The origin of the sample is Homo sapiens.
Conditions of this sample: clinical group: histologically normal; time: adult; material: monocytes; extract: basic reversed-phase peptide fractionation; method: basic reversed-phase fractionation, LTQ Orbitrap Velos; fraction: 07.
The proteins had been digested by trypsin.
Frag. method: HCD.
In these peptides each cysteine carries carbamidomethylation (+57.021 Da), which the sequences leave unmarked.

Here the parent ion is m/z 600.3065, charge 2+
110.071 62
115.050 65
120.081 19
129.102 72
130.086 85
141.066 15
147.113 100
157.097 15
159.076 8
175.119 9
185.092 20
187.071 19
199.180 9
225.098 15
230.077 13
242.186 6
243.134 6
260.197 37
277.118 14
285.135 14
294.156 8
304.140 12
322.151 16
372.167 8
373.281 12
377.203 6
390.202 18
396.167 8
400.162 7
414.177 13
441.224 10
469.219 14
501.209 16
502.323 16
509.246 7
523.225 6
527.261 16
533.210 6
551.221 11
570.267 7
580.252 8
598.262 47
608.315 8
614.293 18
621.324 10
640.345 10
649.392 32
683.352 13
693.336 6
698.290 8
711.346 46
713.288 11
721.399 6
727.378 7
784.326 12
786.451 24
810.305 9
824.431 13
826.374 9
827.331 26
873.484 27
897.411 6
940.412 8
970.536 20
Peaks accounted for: y1 at 147.113, y1-NH3 at 130.086, y1-H2O at 129.102, b1 at 115.050, imm H at 110.071, internal PSHFE at 598.262, internal PSHFEL at 711.346, y2 at 260.197, y5 at 649.392, y7 at 873.484, b7 at 827.331, y6 at 786.451, y8 at 970.536, internal PS at 185.092, imm F at 120.081, internal FEL at 390.202, internal HFEL at 527.261, internal PSH at 322.151, y4 at 502.323, internal SHFE at 501.209, internal PS-CO at 157.097, internal SH at 225.098, internal PSHF at 469.219, internal HF at 285.135, internal FE at 277.118, b2 at 230.077, internal HFE at 414.177, internal PSH-H2O at 304.140, y3 at 373.281, b5 at 551.221, internal SHF at 372.167, b6 at 698.290, internal HFE-H2O at 396.167, b8 at 940.412, internal EL at 243.134, b5-H2O at 533.210, a5 at 523.225, y2-H2O at 242.186
Peptide call: (+43.01)-ADPSHFELLK
How sure: 99%
Next best: none in contention
Theoretical neutral mass: 1198.5982 Da
Explained intensity: 79%
Protein: Ribosomal protein S6 kinase alpha-1 (RPS6KA1, Q15418)
Taxon: Homo sapiens
Stretches of unproven order: none